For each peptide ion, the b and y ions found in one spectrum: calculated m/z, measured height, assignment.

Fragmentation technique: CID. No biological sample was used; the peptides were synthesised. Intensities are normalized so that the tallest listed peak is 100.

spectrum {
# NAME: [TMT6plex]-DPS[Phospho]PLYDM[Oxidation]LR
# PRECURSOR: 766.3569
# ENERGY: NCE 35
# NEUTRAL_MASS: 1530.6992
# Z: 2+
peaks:
- 288.2030  1% = y(2)+
- 345.1971  95% = b(1)+
- 413.7100  1% = y(6)++
- 435.2384  15% = y(3)+
- 442.2499  2% = b(2)+
- 550.2654  11% = y(4)+
- 594.2620  2% = y(9)++
- 609.2483  7% = b(3)+
- 706.3010  2% = b(4)+
- 713.3287  11% = y(5)+
- 819.3851  6% = b(5)+
- 923.4655  100% = y(7)+
- 982.4484  9% = b(6)+
- 1090.4639  25% = y(8)+
- 1097.4753  14% = b(7)+
- 1187.5166  51% = y(9)+
- 1244.5107  1% = b(8)+
- 1357.5948  6% = b(9)+
}

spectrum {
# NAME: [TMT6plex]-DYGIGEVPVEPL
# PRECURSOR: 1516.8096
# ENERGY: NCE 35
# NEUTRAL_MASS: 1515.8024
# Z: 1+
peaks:
- 508.2605  4% = b(2)+
- 554.3184  1% = y(5)+
- 565.2819  10% = b(3)+
- 678.3660  16% = b(4)+
- 735.3875  15% = b(5)+
- 864.4301  86% = b(6)+
- 963.4985  100% = b(7)+
- 1060.5513  6% = b(8)+
- 1159.6196  20% = b(9)+
- 1172.6198  2% = y(11)+
- 1288.6622  60% = b(10)+
- 1385.7150  1% = b(11)+
}

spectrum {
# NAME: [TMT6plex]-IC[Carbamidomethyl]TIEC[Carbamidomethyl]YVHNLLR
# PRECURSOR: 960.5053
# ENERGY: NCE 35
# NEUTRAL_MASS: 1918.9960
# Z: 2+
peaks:
- 288.2030  4% = y(2)+
- 343.2543  30% = b(1)+
- 376.2323  23% = y(6)++
- 401.2871  5% = y(3)+
- 457.7640  2% = y(7)++
- 503.2849  33% = b(2)+
- 515.3300  25% = y(4)+
- 602.3006  7% = y(9)++
- 604.3326  39% = b(3)+
- 652.3889  49% = y(5)+
- 658.8427  9% = y(10)++
- 703.3439  44% = b(9)++
- 709.3665  5% = y(11)++
- 717.4167  39% = b(4)+
- 751.4573  32% = y(6)+
- 760.3654  96% = b(10)++
- 789.3818  16% = y(12)++
- 816.9074  53% = b(11)++
- 846.4592  77% = b(5)+
- 873.4495  37% = b(12)++
- 914.5207  100% = y(7)+
- 1006.4899  32% = b(6)+
- 1074.5513  86% = y(8)+
- 1169.5532  49% = b(7)+
- 1203.5939  93% = y(9)+
- 1268.6217  84% = b(8)+
- 1316.6780  40% = y(10)+
- 1405.6805  21% = b(9)+
- 1417.7256  44% = y(11)+
- 1519.7235  9% = b(10)+
- 1577.7563  91% = y(12)+
- 1632.8075  11% = b(11)+
- 1745.8916  26% = b(12)+
}

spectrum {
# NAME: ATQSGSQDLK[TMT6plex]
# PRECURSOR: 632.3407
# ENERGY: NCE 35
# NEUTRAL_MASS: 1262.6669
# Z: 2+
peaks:
- 301.1506  5% = b(3)+
- 376.2757  100% = y(1)+
- 388.1827  10% = b(4)+
- 410.2423  5% = y(5)++
- 445.2041  12% = b(5)+
- 482.2691  7% = y(7)++
- 489.3598  31% = y(2)+
- 532.2361  12% = b(6)+
- 546.2983  16% = y(8)++
- 596.8222  19% = y(9)++
- 604.3867  47% = y(3)+
- 660.2947  9% = b(7)+
- 732.4453  16% = y(4)+
- 775.3217  16% = b(8)+
- 819.4774  16% = y(5)+
- 876.4988  17% = y(6)+
- 888.4058  16% = b(9)+
- 963.5308  19% = y(7)+
}